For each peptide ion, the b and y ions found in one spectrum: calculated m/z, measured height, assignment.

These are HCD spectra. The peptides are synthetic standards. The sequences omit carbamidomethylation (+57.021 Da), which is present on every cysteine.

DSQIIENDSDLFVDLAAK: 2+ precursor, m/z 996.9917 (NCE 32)
147.11 9 y1
203.07 9 b2
218.15 12 y2
289.19 20 y3
331.12 100 b3
402.27 24 y4
444.21 71 b4
517.30 38 y5
557.29 13 b5
616.37 27 y6
686.34 4 b6
763.43 24 y7
876.52 14 y8
991.55 9 y9
1078.58 24 y10
1193.60 16 y11
1307.65 28 y12
1436.69 51 y13
1549.77 43 y14
1662.86 10 y15

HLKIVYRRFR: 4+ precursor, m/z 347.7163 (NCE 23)
175.12 13 y1
251.15 14 b2
299.51 4 y6+++
337.21 33 y7+++
379.90 30 y8+++
399.23 6 y5++
417.60 100 y9+++
448.76 19 y6++
505.31 20 y7++
569.35 9 y8++

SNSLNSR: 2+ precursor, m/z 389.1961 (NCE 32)
175.12 98 y1
202.08 35 b2
262.15 16 y2
289.11 4 b3
376.19 84 y3
489.28 31 y4
576.31 100 y5
690.35 5 y6

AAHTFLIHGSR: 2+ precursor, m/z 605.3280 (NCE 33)
143.08 16 b2
175.12 52 y1
280.14 51 b3
319.17 18 y3
381.19 14 b4
456.23 28 y4
518.27 19 b10++
534.29 59 y9++
569.32 41 y5
569.81 14 y10++
641.34 14 b6
682.40 45 y6
829.47 88 y7
930.52 100 y8
1067.57 10 y9